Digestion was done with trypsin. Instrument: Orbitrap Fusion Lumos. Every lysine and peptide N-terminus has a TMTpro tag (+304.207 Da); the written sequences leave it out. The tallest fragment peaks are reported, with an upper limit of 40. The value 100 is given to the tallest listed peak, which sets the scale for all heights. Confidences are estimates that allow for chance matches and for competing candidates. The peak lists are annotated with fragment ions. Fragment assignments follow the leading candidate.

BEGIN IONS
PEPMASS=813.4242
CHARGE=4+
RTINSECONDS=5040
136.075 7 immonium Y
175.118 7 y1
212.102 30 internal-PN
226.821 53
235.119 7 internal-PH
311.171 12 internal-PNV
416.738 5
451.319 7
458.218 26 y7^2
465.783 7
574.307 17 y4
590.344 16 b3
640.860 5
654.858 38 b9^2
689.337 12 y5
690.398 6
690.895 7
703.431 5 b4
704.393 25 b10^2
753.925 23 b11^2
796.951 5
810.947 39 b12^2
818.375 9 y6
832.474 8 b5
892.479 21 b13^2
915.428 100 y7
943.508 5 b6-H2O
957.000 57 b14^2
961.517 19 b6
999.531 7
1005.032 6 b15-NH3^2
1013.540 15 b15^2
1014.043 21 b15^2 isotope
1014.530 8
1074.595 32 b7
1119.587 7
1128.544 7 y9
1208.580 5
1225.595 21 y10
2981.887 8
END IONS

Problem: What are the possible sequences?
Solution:
  GLDIEELPHVVNYELPNVPEDYVHR 99%

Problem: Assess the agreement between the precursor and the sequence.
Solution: The error is +1.4 ppm relative to the theoretical m/z of 813.4230.

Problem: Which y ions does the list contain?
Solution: y1, y4, y5, y6, y7, y9 and y10.

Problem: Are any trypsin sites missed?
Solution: The peptide contains none.

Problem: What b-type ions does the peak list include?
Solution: b3, b4, b5, b6, b7, b9, b10, b11, b12, b13, b14 and b15.